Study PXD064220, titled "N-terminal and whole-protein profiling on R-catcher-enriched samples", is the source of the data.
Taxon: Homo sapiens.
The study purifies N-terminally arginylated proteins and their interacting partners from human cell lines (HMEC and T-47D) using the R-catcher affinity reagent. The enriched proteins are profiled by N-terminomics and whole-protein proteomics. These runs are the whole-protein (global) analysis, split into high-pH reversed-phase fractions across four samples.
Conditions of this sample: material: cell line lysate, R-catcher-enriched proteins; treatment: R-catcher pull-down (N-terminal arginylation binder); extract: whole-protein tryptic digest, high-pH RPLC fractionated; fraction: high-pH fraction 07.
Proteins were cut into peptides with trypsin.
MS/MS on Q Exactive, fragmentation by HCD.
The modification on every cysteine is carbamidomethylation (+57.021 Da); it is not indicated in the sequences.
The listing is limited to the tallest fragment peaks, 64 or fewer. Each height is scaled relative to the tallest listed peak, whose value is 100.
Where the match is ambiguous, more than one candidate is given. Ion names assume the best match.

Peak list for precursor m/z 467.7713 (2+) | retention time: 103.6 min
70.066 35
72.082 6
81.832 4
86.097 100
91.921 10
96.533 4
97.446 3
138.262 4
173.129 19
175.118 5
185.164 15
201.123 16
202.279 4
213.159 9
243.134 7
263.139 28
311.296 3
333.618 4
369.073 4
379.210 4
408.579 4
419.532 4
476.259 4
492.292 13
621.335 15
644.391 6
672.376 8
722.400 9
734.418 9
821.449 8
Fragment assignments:
mz,ion
175.118,y1
379.210,y3
492.292,y4
621.335,y5
734.418,y6
821.449,y7
201.123,b2
173.129,a2
243.134,internal-LE
86.097,immonium L/I
ID: LSLELFGR
ID confidence: confident
Chemical formula: C43H71N11O12
Monoisotopic mass: 933.5284 Da
Error: -0.3 ppm
Protein match: E3 ubiquitin-protein ligase UBR5 (UBR5, O95071)
Location: 2191-2198
Taxon: Homo sapiens
Order not shown by the fragments: F6-G7